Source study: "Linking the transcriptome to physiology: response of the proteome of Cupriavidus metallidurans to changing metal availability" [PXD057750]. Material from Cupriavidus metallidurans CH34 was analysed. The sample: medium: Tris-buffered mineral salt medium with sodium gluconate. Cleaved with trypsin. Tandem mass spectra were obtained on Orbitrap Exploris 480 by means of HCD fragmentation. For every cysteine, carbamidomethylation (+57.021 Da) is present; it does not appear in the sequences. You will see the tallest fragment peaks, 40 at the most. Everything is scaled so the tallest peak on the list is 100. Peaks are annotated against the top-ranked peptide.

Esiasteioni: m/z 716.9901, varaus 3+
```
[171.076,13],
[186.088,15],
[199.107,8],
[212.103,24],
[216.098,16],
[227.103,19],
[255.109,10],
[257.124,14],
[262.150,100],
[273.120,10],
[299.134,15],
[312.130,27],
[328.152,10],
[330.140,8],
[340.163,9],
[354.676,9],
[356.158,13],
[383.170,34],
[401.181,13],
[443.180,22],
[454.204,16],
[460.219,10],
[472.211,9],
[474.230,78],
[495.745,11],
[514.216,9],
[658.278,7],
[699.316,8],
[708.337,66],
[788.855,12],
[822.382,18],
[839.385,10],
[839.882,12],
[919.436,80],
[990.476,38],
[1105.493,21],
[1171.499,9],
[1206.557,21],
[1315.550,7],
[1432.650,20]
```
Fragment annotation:
| m/z | ion |
|---|---|
| 262.150 | y2 |
| 919.436 | y8 |
| 474.230 | y4 |
| 708.337 | y6 |
| 990.476 | y9 |
| 383.170 | b6-H2O |
| 312.130 | b5-H2O |
| 212.103 | internal PN |
| 443.180 | internal PETD |
| 1105.493 | y10 |
| 1206.557 | y11 |
| 1432.650 | y13 |
| 227.103 | internal PE |
| 822.382 | y7 |
| 216.098 | b3 |
| 454.204 | b7-H2O |
| 186.088 | internal GAG |
| 257.124 | internal AGGA |
| 401.181 | b6 |
| 839.882 | y16++ iso1 |
| 788.855 | y15++ |
| 495.745 | y9++ |
| 273.120 | b4 |
| 460.219 | y8++ |
| 839.385 | y16++ |
| 328.152 | internal PET |
| 255.109 | b4-H2O |
| 354.676 | y6++ |
| 472.211 | b7 |
| 514.216 | internal PETDA |
| 199.107 | internal PE-CO |
| 699.316 | b10-H2O |
| 330.140 | b5 |
Rank 1: SGAGGAATGSPETDAPNPHPDSR (firm, 99%)
Molecular formula: C86H133N29O36; Calculated mass: 2147.9468 Da; Error: +0.8 ppm; Matched intensity: 91%; Species: Cupriavidus metallidurans